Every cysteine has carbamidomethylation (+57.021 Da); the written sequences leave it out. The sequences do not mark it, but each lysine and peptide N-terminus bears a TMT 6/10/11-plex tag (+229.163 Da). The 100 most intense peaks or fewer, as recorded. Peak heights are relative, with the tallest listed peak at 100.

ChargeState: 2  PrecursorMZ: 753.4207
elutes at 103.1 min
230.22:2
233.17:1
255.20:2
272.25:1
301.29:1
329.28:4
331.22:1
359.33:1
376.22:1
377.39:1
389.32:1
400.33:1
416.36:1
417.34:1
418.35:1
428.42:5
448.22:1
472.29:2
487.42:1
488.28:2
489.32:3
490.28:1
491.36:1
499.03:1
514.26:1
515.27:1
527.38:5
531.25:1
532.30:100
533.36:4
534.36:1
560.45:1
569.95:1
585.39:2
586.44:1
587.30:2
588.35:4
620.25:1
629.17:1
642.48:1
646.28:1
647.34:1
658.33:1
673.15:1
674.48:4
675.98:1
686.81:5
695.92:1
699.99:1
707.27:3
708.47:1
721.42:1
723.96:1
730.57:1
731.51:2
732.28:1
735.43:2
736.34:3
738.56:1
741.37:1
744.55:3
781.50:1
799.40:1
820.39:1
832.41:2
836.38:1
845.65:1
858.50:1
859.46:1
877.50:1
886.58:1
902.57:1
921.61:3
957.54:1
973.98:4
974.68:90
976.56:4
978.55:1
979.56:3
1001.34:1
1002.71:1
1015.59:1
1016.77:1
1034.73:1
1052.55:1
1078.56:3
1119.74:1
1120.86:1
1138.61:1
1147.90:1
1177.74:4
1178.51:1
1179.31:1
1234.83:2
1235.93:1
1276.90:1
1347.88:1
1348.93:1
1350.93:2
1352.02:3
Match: VVVFGQDPYPR (near certain, 99%)
Elemental formula: C68[13C]4H109N16[15N]O18; Calculated mass: 1504.8241 Da; Error: +1.8 ppm; Explained intensity: 69%; Protein's organism: Paratrimastix pyriformis; Measured neutral mass: 1504.827 Da; Order not shown by the fragments: G5-D7, P8-R11
Annotated peaks:
m/z 329.28: b1
m/z 428.42: b2
m/z 527.38: b3
m/z 532.30: y4
m/z 533.36: y4 isotope
m/z 674.48: b4
m/z 744.55: parent-H2O++
m/z 974.68: b7
m/z 979.56: y8
m/z 1078.56: y9
m/z 1177.74: y10

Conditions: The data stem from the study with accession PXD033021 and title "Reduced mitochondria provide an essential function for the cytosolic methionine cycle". The sample analysed here came from Paratrimastix pyriformis. Proteins were proteolysed with trypsin. Instrument: Orbitrap Fusion; fragmentation: CID. MS2 resolution: low (0.5 m/z tolerance).